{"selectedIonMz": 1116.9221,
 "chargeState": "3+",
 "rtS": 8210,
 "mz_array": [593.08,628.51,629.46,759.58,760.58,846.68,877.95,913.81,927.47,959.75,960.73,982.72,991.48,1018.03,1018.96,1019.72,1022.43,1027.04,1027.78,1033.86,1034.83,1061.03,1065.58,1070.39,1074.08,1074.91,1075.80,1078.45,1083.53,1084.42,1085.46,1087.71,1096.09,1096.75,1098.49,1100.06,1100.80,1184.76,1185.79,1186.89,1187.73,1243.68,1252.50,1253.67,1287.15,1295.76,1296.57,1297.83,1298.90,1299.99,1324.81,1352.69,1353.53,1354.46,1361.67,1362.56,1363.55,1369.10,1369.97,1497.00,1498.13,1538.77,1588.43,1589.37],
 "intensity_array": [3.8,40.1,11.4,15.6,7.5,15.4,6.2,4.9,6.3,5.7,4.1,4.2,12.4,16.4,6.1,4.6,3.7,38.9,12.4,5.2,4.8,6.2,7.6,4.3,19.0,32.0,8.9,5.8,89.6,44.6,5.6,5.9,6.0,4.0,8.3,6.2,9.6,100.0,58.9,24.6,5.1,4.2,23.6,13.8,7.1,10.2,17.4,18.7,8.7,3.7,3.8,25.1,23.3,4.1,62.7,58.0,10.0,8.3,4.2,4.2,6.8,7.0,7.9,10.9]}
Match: C(+71.04)TATNAAGTTQSHVLLLVQALPQISMPQEVR [0.30]
Assignments: 628.51 [y5], 759.58 [y6], 1087.71 [y9], 1184.76 [y10], 593.08 [y10^2], 1297.83 [y11], 1497.00 [y13], 991.48 [b19^2], 1083.53 [b21^2], 1252.50 [b24^2], 1295.76 [b25^2], 1361.67 [b26^2], 846.68 [y7 or y15-NH3^2], 629.46 [y5 13C], 760.58 [y6 13C], 1185.79 [y10 13C], 1298.90 [y11 13C]

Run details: Sample from Homo sapiens. Sample details: material: carotid atherosclerotic plaque tissue; clinical group: carotid atherosclerosis; method: SDS-PAGE in-gel tryptic digest, label-free LC-MS/MS; fraction: gel band 2. The digest was prepared with trypsin. MS/MS fragmentation: CID. Fragment m/z values are accurate only to about 0.5.